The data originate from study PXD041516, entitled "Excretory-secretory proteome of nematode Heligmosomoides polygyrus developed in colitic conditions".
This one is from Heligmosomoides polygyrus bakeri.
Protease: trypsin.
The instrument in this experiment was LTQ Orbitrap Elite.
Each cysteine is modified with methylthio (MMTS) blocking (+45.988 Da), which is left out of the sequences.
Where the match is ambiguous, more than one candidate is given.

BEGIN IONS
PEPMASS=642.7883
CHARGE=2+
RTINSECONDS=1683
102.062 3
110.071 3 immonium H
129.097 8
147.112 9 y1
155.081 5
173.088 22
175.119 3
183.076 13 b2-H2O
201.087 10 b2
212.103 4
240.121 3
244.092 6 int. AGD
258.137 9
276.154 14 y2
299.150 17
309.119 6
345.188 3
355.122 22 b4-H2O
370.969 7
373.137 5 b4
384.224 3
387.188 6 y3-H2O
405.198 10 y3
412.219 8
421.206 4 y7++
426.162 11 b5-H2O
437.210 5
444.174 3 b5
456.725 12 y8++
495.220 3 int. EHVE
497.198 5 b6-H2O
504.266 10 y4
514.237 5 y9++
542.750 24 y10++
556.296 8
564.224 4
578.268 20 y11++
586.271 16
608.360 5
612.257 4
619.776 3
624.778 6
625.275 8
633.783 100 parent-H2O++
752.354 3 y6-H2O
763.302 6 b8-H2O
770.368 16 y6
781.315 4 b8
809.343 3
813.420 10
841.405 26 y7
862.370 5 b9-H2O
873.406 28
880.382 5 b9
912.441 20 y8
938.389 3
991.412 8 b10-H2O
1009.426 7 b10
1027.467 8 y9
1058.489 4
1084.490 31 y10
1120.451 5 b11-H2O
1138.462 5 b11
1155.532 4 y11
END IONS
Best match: EAGDAAEHVEEK, 99%
Backbone bonds with an ion: 10 of 11
Protein: Late embryogenesis abundant protein (HPBE_LOCUS12191, A0A3P8D4H1)
Residues: 130-141
Organism: Heligmosomoides polygyrus
Residues the ladder does not order: E7-H8